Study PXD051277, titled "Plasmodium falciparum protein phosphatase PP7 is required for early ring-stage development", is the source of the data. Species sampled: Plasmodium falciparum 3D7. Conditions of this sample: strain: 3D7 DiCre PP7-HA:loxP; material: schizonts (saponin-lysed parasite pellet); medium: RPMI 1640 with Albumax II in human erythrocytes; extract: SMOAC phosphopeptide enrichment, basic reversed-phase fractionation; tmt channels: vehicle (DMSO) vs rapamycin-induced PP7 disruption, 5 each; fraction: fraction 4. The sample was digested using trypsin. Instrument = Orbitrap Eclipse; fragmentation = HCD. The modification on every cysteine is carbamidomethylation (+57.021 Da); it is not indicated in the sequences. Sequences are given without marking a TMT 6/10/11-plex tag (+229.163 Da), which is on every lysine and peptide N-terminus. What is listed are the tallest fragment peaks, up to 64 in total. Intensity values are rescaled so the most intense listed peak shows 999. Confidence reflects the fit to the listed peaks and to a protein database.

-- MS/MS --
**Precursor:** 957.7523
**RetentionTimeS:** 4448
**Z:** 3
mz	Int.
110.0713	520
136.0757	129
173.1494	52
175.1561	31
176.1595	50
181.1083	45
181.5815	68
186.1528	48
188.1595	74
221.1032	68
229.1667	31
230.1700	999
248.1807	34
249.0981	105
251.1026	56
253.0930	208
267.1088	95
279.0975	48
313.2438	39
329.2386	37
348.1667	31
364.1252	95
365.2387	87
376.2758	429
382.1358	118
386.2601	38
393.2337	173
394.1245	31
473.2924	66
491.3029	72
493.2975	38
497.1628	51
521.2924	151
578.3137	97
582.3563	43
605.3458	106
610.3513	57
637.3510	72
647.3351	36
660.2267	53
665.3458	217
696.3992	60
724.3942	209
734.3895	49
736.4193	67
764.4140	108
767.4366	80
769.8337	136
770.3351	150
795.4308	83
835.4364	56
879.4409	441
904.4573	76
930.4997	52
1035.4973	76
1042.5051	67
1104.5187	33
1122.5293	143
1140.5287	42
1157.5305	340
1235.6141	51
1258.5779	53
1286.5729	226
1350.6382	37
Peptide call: YQGSVDYDEHDISMS(ph)TENDK
Probability correct: 95%
Modifications: phosphorylation on S15
Chemical formula: C112[13C]8H182N27[15N]2O48PS
Monoisotopic mass: 2870.2359 Da
Precursor error: -0.3 ppm
Explained intensity: 82%
Bond coverage: 15 of 19
Source protein: Protein DOP1 homolog PFC0245c (PFC0245c, O97239)
Residues: 492-511
Organism: Plasmodium falciparum
Measured neutral mass: 2870.235 Da
Fragment ions: immonium H (110.0713), immonium Y (136.0757), intact tag (230.1700), EH-H2O internal (249.0981), DY-CO internal (251.1026), HD internal (253.0930), EH internal (267.1088), DY internal (279.0975), DEH-H2O internal (364.1252), a1 (365.2387), y1 (376.2758), DEH internal (382.1358), b1 (393.2337), DYD internal (394.1245), y2-H2O (473.2924), y2 (491.3029), a2 (493.2975), DEHD internal (497.1628), b2 (521.2924), b3 (578.3137), y3 (605.3458), a4 (637.3510), b4-H2O (647.3351), b4 (665.3458), y4 (734.3895), a5 (736.4193), b5 (764.4140), b11 2+ (769.8337), b11 2+ M+1 (770.3351), y5 (835.4364), b6 (879.4409), y6-H3PO4 (904.4573), y7-H3PO4 (1035.4973), b7 (1042.5051), y8-H3PO4 (1122.5293), b8 (1157.5305), y9-H3PO4 (1235.6141), a9 (1258.5779), b9 (1286.5729), y10-H3PO4 (1350.6382)